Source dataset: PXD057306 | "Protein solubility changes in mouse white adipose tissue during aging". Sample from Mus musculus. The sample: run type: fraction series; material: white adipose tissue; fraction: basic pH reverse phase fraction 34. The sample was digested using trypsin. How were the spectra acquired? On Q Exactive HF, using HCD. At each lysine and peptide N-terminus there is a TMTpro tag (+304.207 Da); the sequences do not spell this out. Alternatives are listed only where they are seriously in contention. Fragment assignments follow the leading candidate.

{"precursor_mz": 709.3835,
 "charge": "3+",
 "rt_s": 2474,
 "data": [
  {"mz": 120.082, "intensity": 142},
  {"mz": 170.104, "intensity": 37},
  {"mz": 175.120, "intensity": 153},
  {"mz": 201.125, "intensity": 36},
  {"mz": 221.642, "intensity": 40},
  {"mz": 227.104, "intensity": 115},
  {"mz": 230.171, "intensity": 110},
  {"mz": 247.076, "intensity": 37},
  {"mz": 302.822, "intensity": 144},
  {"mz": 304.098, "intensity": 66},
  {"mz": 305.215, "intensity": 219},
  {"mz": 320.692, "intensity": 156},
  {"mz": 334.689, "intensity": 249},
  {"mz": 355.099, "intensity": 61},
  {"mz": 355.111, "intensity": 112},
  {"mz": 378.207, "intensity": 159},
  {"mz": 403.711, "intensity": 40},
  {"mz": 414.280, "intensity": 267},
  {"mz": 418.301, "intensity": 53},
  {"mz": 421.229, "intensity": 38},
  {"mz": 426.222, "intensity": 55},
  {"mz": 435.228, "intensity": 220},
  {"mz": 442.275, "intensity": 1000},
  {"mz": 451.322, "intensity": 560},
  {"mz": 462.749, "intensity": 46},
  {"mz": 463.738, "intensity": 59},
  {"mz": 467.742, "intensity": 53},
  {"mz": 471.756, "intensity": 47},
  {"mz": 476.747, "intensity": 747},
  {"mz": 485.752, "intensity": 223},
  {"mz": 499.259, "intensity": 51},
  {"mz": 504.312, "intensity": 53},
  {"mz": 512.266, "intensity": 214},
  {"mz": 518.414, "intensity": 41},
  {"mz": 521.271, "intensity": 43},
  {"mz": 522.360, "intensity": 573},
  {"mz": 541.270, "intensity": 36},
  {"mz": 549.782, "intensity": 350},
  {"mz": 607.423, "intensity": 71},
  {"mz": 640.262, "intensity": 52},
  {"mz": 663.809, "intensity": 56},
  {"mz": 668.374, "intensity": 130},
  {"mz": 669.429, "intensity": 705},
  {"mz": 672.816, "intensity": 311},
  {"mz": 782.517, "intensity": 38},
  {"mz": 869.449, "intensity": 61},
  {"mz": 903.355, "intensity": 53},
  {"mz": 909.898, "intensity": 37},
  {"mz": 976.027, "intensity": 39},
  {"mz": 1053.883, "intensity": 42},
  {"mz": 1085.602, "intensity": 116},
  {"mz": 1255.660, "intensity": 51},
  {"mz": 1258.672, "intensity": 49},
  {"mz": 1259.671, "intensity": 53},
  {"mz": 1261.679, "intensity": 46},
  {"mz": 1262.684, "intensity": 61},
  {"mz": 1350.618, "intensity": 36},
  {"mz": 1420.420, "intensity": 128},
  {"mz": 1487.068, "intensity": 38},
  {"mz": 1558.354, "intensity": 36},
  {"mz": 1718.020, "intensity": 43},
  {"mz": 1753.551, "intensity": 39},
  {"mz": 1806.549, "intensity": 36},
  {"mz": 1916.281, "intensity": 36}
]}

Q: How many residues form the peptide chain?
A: Residue count: 14.

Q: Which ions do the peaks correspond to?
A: 451.322 -> y1, 522.360 -> y2, 669.429 -> y3, 782.517 -> y4, 1085.602 -> y7, 442.275 -> b1, 221.642 -> b1++, 668.374 -> b3, 334.689 -> b3++, 378.207 -> b4++, 869.449 -> b5, 435.228 -> b5++, 485.752 -> b6++, 521.271 -> b7++, 549.782 -> b8++, 672.816 -> b10++, 426.222 -> b5-H2O++, 476.747 -> b6-H2O++, 512.266 -> b7-H2O++, 541.270 -> b8-NH3++, 663.809 -> b10-H2O++, 414.280 -> a1, 227.104 -> int PE, 247.076 -> int MD, 304.098 -> int GMD, 120.082 -> imm(F), 305.215 -> intact tag

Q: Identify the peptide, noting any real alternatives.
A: HPESNTAGMDIFAK (99%)